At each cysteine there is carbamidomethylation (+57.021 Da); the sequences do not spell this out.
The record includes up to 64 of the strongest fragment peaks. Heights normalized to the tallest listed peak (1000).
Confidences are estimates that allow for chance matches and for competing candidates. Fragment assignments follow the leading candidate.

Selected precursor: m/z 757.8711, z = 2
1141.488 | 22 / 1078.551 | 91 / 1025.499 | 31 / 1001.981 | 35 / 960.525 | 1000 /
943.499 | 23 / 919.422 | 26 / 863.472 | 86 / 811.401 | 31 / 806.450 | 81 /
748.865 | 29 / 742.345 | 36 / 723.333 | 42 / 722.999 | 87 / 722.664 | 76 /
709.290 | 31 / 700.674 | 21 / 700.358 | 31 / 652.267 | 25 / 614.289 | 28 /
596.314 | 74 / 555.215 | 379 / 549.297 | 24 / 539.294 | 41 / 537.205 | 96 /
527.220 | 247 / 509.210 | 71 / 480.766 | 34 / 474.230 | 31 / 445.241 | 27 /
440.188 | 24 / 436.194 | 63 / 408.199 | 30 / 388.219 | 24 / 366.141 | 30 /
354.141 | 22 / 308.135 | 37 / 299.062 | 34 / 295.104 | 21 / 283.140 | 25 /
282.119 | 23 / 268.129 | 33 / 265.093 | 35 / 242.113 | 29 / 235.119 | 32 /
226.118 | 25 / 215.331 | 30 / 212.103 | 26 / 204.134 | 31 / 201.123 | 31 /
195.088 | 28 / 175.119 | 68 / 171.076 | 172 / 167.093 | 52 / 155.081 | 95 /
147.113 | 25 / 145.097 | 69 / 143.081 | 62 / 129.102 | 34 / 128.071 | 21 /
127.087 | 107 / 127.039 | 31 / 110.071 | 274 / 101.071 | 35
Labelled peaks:
* 110.071 = immonium H
* 127.087 = internal-PG-CO
* 143.081 = internal-P[+15.9949]G-CO
* 155.081 = internal-PG
* 167.093 = internal-GH-CO
* 171.076 = internal-P[+15.9949]G
* 175.119 = y1
* 195.088 = internal-GH
* 235.119 = internal-HP
* 268.129 = internal-GPP[+15.9949]
* 282.119 = internal-SGH
* 480.766 = y10++
* 527.220 = a6
* 537.205 = b6-H2O
* 539.294 = y5
* 549.297 = y11++
* 555.215 = b6
* 596.314 = y6
* 652.267 = b7
* 700.358 = y15++
* 709.290 = b8
* 748.865 = precursor-H2O++
* 806.450 = y8
* 863.472 = y9
* 919.422 = b10
* 943.499 = y10-NH3
* 960.525 = y10
Call: DGTSGHPGPIGPP[+15.9949]GPR [0.60]; alternatively DGTSGHPGPIGPPGP[+15.9949]R [0.10]
Too few site-determining ions to place the modification firmly.
Neutral mass: 1513.728 Da

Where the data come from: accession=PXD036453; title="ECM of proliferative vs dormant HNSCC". Species listed for the study: Homo sapiens and Mus musculus. The peptides come from proteins digested with trypsin. Instrument for these spectra: LTQ Orbitrap Velos.